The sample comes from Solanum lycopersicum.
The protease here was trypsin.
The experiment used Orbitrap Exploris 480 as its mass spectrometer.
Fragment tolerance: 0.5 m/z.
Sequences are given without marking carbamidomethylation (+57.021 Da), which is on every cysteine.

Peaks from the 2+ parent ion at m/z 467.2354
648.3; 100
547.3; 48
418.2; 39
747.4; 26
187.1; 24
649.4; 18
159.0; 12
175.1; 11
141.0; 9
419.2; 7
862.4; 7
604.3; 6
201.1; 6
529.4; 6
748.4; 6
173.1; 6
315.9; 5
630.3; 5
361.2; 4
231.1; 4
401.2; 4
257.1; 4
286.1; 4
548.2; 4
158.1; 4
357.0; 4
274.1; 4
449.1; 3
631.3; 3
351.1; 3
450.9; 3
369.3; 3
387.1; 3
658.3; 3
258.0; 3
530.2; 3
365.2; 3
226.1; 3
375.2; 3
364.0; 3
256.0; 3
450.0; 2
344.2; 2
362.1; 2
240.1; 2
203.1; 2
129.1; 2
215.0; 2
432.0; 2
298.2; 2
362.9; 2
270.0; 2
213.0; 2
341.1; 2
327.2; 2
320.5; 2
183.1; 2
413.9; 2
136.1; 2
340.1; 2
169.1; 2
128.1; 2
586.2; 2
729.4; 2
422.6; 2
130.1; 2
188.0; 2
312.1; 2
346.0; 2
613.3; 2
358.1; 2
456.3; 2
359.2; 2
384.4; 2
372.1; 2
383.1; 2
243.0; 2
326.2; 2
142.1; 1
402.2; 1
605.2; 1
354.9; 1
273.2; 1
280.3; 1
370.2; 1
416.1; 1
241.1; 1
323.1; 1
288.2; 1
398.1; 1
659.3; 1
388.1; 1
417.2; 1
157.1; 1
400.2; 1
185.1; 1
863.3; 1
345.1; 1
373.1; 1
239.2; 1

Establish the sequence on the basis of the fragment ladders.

Precursor: m/z 467.2354; charge: 2+; neutral mass: 932.456 Da.

The y ions, taken from the C-terminus, build up from water plus a proton (19.018):
y1 175.1: +156.1 = R
y2 274.1: +99.0 = V
y3 361.2: +87.1 = S
y4 418.2: +57.0 = G
y5 547.3: +129.1 = E
y6 648.3: +101.0 = T
y7 747.4: +99.1 = V
y8 862.4: +115.0 = D
Going from the last y ion to the whole peptide (MH+): 71.1 = A

b ladder, read from the N-terminal end, beginning with a proton (1.007):
b ion 187.1: +186.1 = maybe W, or A + D, or E + G, or S + V; order not shown
b ion 286.1: +99.0 = V
b ion 387.1: +101.0 = T

The match is the peptide ADVTEGSVR. Its calculated mass is 932.456 Da.

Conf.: confident
Explained peaks: 175.1 -> y1; 274.1 -> y2; 361.2 -> y3; 418.2 -> y4; 547.3 -> y5; 648.3 -> y6; 747.4 -> y7; 862.4 -> y8; 187.1 -> b2; 286.1 -> b3; 387.1 -> b4; 158.1 -> y1-NH3; 257.1 -> y2-NH3; 344.2 -> y3-NH3; 401.2 -> y4-NH3; 529.4 -> y5-H2O; 630.3 -> y6-H2O; 159.0 -> a2; 402.2 -> y4-NH3 M+1; 419.2 -> y4 M+1; 548.2 -> y5 M+1; 649.4 -> y6 M+1; 748.4 -> y7 M+1; 863.3 -> y8 M+1